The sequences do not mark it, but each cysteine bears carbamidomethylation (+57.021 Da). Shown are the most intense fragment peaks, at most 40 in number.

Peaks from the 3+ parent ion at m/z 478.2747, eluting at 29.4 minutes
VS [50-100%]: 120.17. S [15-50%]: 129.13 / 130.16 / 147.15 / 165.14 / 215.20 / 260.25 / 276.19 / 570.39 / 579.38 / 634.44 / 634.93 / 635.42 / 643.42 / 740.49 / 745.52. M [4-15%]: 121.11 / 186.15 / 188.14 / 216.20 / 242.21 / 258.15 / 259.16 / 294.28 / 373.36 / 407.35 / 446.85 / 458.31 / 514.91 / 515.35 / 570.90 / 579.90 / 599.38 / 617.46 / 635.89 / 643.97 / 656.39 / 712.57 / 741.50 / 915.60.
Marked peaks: y1 147.15, y2 260.25, y3 373.36, y5 617.46, y6 745.52, y8 915.60, y8++ 458.31, y9++ 514.91, y10++ 579.38, y11++ 643.42, b2 276.19, y1-H2O 129.13, y2-H2O 242.21, y5-H2O 599.38, y10-H2O++ 570.39, b2-H2O 258.15, b2-NH3 259.16, imm(F) 120.17
Best candidate: FQELGLKEDILK - very high, 99%
Modifications: none
Molecular formula: C66H109N15O20
Calculated mass: 1431.7973 Da
Error: +3.4 ppm
Cleavages seen: 9 of 11
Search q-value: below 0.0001
Neutral mass: 1431.802 Da

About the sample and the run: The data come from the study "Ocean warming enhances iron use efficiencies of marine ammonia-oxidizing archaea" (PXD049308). Sample source (organism): Nitrosopumilus maritimus SCM1. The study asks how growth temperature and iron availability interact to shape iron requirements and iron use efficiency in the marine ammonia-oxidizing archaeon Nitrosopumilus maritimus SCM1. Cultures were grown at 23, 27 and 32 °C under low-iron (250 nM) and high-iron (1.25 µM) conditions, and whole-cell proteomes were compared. The protein sample was treated with trypsin for digestion. What were the spectra measured on? Orbitrap Fusion. Low-resolution MS/MS; allow 0.5 m/z on fragment masses.